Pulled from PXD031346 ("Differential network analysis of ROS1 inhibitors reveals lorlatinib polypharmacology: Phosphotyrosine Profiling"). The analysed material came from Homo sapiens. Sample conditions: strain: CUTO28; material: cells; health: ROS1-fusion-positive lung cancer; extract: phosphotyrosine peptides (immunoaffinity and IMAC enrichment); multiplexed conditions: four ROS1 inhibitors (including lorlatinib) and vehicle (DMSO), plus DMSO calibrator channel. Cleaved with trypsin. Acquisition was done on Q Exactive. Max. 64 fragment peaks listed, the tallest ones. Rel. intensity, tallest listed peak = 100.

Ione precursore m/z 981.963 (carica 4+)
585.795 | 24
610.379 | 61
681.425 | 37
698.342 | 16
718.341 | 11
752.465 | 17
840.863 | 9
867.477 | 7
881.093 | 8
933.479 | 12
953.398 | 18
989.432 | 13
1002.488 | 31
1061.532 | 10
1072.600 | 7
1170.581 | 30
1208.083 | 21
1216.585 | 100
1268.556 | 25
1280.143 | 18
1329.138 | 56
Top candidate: [+229.1629]-TQT[+79.9663]PPVS[+79.9663]PAPQPTEERLPSSPVY[+79.9663]EDAASFK[+229.1629]
Confidence: 0.35
Other candidates: [+229.1629]-T[+79.9663]QTPPVS[+79.9663]PAPQPTEERLPSSPVY[+79.9663]EDAASFK[+229.1629] 0.25; [+229.1629]-T[+79.9663]QT[+79.9663]PPVSPAPQPTEERLPSSPVY[+79.9663]EDAASFK[+229.1629] 0.25
Species: Homo sapiens
Fragment annotation, assuming the first:
610.379	y3+
681.425	y4+
718.341	y10++
752.465	y5+
867.477	y6+
933.479	b6+
1002.488	b7-H3PO4+
1170.581	b9-H3PO4+
1208.083	y19-NH3++
1216.585	y19++
1268.556	b9+
1329.138	y21++